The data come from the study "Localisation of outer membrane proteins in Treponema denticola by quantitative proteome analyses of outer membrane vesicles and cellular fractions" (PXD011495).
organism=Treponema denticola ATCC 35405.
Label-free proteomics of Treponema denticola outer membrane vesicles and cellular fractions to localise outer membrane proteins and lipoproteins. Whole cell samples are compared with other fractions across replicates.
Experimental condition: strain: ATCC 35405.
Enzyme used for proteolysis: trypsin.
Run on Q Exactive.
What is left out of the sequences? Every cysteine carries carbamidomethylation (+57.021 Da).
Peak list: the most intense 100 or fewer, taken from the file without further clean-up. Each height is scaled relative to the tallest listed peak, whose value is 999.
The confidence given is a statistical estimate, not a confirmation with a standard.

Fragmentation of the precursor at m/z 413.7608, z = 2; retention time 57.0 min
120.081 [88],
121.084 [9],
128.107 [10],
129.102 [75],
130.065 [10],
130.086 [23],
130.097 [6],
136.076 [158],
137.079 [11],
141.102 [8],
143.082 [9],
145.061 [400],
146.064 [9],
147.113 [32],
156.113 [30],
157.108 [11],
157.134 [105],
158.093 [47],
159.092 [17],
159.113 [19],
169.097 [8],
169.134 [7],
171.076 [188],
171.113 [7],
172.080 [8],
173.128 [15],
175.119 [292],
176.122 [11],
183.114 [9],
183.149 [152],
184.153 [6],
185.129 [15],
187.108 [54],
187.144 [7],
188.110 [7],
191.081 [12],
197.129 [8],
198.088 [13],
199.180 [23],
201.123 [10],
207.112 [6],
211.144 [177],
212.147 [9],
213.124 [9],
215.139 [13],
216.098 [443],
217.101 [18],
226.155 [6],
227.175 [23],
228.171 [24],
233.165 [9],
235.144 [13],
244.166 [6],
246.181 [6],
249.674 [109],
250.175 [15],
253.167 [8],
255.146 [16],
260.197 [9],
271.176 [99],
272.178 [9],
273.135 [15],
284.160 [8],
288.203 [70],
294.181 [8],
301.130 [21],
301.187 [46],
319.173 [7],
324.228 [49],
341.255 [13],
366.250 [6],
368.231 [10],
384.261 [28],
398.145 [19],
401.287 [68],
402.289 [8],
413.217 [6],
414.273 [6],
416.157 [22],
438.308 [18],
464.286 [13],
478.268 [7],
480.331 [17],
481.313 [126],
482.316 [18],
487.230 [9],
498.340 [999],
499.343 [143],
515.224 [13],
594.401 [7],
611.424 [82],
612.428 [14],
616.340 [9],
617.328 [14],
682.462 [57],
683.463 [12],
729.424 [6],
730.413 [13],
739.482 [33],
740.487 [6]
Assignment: SGAIPLLR
ID confidence: confident, 99%
Other possibilities: -
PTMs: none
Chemical formula: C37H67N11O10
Error: -0.2 ppm
Backbone bonds with an ion: 7 of 7
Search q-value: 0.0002
Order taken from the database: none
Annotation: b2 = 145.061 | b2 M+1 = 146.064 | y1-H2O = 157.108 | int(AI-CO) = 157.134 | y1-NH3 = 158.093 | y1 = 175.119 | y1 M+1 = 176.122 | int(IP-CO) = 183.149 | int(IP-CO) M+1 = 184.153 | int(AI) = 185.129 | b3-H2O = 198.088 | int(LL-CO) = 199.180 | int(IP) = 211.144 | int(IP) M+1 = 212.147 | b3 = 216.098 | b3 M+1 = 217.101 | int(LL) = 227.175 | y4²⁺ = 249.674 | y4²⁺ M+1 = 250.175 | y2-NH3 = 271.176 | y2-NH3 M+1 = 272.178 | y2 = 288.203 | int(IPL) = 324.228 | y3-NH3 = 384.261 | y3 = 401.287 | y3 M+1 = 402.289 | y4-H2O = 480.331 | y4-NH3 = 481.313 | y4-NH3 M+1 = 482.316 | y4 = 498.340 | y4 M+1 = 499.343 | y5-NH3 = 594.401 | y5 = 611.424 | y5 M+1 = 612.428 | y6 = 682.462 | y6 M+1 = 683.463 | y7 = 739.482 | y7 M+1 = 740.487